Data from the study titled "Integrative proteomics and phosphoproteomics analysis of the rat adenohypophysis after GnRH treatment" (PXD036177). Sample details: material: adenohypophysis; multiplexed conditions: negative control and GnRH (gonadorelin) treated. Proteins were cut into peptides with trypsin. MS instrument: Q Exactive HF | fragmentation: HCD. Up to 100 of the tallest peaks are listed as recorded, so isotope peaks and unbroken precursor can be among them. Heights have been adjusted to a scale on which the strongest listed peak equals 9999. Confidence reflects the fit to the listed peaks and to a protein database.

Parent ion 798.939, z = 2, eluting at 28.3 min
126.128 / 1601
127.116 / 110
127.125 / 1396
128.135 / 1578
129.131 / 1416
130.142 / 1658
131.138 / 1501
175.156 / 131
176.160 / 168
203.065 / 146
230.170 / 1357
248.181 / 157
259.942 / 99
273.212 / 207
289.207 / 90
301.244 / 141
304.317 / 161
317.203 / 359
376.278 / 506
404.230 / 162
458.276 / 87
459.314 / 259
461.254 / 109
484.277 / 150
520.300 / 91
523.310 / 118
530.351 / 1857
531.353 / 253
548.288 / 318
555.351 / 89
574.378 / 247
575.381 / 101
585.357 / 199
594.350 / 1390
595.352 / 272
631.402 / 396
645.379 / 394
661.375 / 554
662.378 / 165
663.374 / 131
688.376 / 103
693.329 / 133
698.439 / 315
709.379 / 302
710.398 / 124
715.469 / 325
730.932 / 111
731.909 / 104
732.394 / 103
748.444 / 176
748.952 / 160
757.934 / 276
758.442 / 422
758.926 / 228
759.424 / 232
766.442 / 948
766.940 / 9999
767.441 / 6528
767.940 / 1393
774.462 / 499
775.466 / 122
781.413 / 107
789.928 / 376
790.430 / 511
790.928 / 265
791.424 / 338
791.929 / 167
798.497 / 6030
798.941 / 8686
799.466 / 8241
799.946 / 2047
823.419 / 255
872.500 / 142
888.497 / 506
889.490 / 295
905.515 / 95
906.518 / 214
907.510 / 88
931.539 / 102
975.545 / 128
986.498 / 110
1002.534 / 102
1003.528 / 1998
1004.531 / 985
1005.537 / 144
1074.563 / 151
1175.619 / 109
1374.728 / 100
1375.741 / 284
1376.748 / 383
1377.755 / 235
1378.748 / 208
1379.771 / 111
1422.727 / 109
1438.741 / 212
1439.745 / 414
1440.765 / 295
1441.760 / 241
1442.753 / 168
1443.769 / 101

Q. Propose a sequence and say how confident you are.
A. (+229.16)-SSGSLLNN(+0.98)AM(+15.99)K(+229.16)
Estimated probability: 0.99

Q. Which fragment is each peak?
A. precursor-CH4SO^2+ 766.940, precursor^2+ 798.941, precursor-CH4SO^2+ 13C 767.441, b8 1003.528, y3-CH4SO 530.351, tag reporter 130.142, tag reporter 126.128, tag reporter 128.135, tag reporter 131.138, tag reporter 129.131, tag reporter 127.125, precursor-CH4SO^2+ 13C2 767.940, y3 594.350, tag ion 230.170, b8 13C 1004.531, b5 661.375, precursor-NH3^2+ 790.430, b7 888.497, y1 376.278, b6 774.462, y4-CH4SO 645.379, precursor-H2O^2+ 789.928, b1 317.203, precursor-NH3^2+ 13C2 791.424, b4 548.288, y4 709.379, y3 13C 595.352, precursor-NH3^2+ 13C 790.928, y2-CH4SO 459.314, y5 823.419, y3-CH4SO 13C 531.353, y5-CH4SO 759.424, precursor-NH3^2+ 13C3 791.929, b5 13C 662.378, b2 404.230, b9 1074.563, b8 13C2 1005.537, y6-CH4SO 872.500, b6 13C 775.466, y2 523.310, b8-NH3 986.498, b3 461.254, y9-H2O 1175.619, a1 289.207

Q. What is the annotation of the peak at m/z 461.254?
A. The ion at m/z 461.254 is b3, corresponding to the first 3 residues (SSG), charge 1+.

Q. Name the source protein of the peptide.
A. Alpha-1-inhibitor 3 (A1i3, P14046), residues 1085 to 1095 (not unique: other genes encoding it, 4).